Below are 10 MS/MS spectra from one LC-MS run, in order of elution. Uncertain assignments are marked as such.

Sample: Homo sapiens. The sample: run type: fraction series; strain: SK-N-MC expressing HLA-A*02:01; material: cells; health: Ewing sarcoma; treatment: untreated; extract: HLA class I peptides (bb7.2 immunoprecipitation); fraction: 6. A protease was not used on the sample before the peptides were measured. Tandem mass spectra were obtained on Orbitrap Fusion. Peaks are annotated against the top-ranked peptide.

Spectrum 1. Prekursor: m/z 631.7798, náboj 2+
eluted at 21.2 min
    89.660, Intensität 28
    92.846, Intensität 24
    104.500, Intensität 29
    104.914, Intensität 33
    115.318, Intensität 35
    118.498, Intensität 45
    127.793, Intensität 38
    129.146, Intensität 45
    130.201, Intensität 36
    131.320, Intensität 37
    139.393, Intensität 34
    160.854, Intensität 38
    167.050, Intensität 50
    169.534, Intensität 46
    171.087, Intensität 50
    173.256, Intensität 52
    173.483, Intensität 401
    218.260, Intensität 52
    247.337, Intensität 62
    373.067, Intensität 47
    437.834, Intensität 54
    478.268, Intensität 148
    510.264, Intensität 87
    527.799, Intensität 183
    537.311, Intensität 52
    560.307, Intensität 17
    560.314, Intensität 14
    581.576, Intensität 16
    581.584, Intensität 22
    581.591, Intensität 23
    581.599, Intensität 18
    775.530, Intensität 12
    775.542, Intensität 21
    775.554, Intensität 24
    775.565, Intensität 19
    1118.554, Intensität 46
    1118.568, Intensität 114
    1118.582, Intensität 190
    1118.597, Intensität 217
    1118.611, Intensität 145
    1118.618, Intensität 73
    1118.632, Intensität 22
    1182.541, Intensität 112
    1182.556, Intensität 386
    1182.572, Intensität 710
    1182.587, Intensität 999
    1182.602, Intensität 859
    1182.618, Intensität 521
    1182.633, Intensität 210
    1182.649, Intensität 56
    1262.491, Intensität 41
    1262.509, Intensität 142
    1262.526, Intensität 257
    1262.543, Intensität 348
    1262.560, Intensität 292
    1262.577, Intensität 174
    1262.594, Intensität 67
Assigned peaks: -
Suggested sequence: none found

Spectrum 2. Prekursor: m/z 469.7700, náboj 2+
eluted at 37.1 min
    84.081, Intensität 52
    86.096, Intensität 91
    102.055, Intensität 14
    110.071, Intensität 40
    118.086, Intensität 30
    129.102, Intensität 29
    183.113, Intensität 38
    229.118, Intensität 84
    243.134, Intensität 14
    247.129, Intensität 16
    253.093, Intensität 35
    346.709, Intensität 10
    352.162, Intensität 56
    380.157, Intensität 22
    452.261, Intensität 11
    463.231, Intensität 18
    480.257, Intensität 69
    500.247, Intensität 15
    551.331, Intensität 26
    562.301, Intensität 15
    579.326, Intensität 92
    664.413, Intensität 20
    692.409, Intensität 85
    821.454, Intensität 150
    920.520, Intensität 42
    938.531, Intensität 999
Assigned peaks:
- y1, 118.086
- y2, 247.129
- b4, 480.257
- b5, 579.326
- b6, 692.409
- b6²⁺, 346.709
- b7, 821.454
- y2-H2O, 229.118
- b4-NH3, 463.231
- b5-NH3, 562.301
- a4, 452.261
- a5, 551.331
- a6, 664.413
- prec, 938.531
- int. VDH, 352.162
- imm. K-NH3, 84.081
- imm. L/I, 86.096
- imm. E, 102.055
- imm. H, 110.071
Suggested sequence: KVDHVIEV, very likely, 90%
Elemental formula: C42H71N11O13; Calculated mass: 937.5233 Da; Error: +2.3 ppm; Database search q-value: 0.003; Protein match: Cullin-4A (CUL4A, Q13619); Location: 371-378; Residues whose order the peaks leave open: K1-H4

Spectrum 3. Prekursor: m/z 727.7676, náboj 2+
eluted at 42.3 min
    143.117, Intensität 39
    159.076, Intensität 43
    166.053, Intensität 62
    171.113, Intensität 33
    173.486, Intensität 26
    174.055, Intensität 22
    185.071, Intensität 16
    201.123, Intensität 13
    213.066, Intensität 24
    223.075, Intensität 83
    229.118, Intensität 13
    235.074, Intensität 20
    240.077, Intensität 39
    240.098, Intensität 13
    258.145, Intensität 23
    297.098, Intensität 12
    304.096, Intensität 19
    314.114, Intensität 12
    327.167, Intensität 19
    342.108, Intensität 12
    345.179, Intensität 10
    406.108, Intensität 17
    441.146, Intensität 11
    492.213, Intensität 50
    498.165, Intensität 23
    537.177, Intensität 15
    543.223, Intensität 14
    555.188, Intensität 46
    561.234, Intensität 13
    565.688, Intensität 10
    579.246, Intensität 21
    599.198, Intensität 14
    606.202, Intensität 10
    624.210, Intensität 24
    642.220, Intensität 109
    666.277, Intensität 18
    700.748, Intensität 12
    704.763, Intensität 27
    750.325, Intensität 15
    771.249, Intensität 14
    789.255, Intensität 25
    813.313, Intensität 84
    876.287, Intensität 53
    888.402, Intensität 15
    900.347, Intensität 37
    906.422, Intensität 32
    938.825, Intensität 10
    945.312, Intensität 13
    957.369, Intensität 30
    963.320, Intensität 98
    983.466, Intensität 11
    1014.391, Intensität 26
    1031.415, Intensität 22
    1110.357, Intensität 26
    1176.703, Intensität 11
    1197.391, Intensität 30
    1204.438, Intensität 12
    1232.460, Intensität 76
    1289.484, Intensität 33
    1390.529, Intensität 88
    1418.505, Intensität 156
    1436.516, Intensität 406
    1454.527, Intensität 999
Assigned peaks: -
Suggested sequence: unknown

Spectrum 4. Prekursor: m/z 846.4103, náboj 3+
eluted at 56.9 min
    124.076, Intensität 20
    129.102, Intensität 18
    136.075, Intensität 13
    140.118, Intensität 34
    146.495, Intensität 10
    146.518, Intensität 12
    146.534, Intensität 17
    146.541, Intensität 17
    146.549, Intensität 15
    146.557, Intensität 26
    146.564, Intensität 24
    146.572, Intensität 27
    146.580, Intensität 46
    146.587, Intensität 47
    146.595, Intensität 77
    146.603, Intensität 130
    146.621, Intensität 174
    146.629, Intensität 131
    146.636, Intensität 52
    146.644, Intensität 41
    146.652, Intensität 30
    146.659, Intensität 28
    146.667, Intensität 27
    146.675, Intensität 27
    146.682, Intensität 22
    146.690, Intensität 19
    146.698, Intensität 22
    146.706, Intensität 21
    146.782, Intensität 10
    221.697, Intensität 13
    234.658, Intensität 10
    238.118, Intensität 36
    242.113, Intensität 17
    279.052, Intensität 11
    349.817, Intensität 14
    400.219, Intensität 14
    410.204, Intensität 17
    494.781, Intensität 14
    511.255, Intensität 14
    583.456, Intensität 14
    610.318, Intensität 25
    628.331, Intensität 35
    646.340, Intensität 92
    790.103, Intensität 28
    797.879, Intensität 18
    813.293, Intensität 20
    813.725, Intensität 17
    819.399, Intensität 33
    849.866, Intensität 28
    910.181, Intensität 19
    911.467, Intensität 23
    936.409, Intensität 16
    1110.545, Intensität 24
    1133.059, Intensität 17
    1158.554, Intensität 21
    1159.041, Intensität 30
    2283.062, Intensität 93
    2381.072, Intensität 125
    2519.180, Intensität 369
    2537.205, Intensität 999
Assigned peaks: -
Suggested sequence: unknown

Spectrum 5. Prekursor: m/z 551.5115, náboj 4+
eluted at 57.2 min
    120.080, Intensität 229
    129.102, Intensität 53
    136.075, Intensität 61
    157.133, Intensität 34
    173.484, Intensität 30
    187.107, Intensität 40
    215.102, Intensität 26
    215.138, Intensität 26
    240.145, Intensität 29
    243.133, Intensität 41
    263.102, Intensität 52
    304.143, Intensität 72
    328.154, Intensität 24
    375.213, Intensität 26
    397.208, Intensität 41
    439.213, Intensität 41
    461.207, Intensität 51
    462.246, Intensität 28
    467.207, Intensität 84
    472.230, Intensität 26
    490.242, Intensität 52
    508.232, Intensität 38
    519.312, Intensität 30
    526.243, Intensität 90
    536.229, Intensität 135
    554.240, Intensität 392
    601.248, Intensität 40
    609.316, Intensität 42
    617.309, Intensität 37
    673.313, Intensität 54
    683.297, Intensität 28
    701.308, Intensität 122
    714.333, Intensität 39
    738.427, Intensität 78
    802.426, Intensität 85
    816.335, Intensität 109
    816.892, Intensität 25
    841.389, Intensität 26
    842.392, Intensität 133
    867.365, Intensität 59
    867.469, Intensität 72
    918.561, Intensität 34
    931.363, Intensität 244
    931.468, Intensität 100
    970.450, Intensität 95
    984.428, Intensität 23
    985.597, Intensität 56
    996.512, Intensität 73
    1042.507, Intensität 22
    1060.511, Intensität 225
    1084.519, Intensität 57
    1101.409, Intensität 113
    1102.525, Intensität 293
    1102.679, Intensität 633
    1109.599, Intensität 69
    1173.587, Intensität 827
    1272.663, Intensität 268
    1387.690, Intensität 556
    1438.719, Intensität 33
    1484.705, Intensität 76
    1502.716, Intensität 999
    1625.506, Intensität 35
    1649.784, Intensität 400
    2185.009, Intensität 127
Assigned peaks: -
Suggested sequence: no reliable match

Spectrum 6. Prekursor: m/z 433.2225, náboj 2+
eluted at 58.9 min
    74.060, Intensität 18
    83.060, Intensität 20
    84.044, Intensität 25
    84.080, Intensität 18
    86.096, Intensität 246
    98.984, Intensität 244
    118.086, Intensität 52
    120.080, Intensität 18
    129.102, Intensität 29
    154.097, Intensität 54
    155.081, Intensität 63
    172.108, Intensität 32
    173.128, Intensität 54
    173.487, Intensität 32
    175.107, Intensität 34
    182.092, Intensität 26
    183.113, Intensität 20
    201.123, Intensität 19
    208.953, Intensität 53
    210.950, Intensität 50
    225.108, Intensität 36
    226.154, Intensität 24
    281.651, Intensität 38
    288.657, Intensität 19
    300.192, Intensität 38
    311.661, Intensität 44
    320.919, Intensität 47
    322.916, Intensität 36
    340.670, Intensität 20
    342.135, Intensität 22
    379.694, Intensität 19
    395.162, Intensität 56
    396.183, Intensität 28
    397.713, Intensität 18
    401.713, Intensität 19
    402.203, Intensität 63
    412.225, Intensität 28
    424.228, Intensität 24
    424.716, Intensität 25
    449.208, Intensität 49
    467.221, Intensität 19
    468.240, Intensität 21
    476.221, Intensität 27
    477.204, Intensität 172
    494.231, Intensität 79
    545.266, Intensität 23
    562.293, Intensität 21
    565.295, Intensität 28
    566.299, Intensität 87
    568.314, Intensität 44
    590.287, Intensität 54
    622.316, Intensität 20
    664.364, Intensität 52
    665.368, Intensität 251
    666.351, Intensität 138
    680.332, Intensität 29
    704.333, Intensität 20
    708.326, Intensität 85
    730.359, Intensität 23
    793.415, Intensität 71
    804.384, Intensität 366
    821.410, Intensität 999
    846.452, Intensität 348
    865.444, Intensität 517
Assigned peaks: -
Suggested sequence: unidentified

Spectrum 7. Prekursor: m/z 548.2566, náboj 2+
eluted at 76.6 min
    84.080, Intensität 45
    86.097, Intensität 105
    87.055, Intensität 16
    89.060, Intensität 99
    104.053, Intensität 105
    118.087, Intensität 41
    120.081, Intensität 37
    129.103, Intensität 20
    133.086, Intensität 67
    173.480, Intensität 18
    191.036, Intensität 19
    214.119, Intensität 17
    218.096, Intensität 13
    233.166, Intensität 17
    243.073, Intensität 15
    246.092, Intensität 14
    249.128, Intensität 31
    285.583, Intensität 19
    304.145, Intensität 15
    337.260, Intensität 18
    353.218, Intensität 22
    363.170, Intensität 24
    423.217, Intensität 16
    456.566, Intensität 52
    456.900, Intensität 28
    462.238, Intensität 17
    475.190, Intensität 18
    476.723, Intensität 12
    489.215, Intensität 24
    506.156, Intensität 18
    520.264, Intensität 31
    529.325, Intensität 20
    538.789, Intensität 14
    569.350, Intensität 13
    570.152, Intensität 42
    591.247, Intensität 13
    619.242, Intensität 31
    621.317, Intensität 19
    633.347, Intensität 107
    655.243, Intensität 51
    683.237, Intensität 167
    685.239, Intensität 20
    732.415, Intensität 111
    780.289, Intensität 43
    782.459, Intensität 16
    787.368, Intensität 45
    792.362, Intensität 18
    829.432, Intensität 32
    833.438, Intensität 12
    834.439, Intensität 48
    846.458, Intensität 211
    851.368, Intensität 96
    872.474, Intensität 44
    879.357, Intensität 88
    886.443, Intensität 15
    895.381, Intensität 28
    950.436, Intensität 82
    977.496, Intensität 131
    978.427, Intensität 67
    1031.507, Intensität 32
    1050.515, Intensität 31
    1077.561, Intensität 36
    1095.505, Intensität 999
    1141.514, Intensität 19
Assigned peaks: -
Suggested sequence: none found
Seems to contain ions of: KM(+15.99)MLIVNMV/2 at m/z 547.79, with y1 118.087, y2 249.128, y3 363.170, y4 462.238, b4 520.264, b5 633.347, b6 732.415, b7 846.458, b8 977.496

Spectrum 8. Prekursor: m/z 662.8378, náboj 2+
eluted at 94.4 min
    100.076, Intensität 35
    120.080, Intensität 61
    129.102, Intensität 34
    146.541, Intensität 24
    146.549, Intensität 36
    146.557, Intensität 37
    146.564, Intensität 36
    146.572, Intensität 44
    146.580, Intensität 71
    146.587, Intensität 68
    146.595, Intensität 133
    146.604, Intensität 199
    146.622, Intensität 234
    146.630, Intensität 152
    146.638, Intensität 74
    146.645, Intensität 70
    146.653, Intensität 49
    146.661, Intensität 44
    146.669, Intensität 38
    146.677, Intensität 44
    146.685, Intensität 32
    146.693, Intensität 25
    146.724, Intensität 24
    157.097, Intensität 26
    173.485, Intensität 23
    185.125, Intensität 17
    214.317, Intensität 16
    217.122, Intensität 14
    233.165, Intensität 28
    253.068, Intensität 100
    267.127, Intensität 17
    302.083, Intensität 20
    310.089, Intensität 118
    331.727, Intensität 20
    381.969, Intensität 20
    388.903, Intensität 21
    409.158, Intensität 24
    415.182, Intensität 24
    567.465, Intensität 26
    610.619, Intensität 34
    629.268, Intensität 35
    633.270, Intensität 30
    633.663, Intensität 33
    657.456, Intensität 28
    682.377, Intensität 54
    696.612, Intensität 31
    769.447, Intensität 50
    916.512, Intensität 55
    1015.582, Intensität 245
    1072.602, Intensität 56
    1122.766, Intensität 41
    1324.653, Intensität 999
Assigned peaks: -
Suggested sequence: no confident match

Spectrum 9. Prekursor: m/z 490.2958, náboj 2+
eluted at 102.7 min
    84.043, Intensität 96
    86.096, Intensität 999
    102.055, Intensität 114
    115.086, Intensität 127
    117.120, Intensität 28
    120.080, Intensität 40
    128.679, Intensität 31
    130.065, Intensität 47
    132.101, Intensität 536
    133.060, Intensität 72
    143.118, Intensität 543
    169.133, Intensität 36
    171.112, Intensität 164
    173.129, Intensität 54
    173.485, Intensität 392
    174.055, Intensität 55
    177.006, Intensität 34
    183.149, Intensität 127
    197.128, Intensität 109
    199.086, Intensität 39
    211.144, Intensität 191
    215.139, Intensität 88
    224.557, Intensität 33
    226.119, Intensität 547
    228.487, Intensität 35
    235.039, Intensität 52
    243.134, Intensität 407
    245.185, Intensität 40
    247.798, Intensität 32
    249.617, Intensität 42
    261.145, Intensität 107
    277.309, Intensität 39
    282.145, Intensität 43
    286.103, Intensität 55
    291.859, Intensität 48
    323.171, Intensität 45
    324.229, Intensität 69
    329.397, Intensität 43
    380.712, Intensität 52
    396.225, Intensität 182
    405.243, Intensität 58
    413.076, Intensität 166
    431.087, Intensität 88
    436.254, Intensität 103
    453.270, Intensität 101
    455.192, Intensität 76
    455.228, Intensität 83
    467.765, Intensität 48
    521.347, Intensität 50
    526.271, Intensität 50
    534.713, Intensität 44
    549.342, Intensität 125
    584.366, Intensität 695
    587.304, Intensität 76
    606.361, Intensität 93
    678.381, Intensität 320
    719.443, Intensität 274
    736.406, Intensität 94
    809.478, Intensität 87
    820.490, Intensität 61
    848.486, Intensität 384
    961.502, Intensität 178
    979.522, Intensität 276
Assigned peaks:
- y1, 132.101
- y2, 261.145
- y5, 584.366
- y7, 809.478
- b2, 171.112
- b4, 396.225
- b6, 606.361
- b7, 719.443
- b8, 848.486
- y2-H2O, 243.134
- a2, 143.118
- a8, 820.490
- int. LP-CO, 183.149
- int. LP, 211.144
- int. PQ, 226.119
- int. PQP, 323.171
- int. PLL, 324.229
- int. LPQP, 436.254
- int. PLLE, 453.270
- int. PQPLL, 549.342
- int. PQPLLE, 678.381
- imm. E-H2O, 84.043
- imm. L/I, 86.096
- imm. E, 102.055
Suggested sequence: GLPQPLLEL, very likely, 85%
Elemental formula: C46H78N10O13; Calculated mass: 978.5750 Da; Error: +2.1 ppm; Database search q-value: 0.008; Protein match: Exportin-5 (XPO5, Q9HAV4); Location: 815-823; Residues whose order the peaks leave open: G1-L2, P3-Q4, P5-L6

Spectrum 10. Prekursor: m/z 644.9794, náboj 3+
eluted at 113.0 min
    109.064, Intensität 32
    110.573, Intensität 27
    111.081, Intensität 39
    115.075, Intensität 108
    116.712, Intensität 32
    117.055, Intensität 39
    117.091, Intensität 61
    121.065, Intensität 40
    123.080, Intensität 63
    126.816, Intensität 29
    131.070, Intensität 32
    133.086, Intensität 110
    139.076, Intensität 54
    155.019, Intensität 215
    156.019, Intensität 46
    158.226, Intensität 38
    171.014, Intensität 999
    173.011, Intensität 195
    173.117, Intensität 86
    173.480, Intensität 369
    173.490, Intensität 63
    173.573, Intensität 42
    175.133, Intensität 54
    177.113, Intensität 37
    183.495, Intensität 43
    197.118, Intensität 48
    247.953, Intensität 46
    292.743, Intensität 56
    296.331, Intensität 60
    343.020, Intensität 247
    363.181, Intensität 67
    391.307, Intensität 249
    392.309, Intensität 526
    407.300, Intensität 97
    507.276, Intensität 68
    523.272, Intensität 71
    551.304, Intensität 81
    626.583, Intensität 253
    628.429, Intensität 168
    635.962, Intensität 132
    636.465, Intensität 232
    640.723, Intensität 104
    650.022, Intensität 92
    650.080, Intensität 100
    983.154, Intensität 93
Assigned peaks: -
Suggested sequence: no reliable match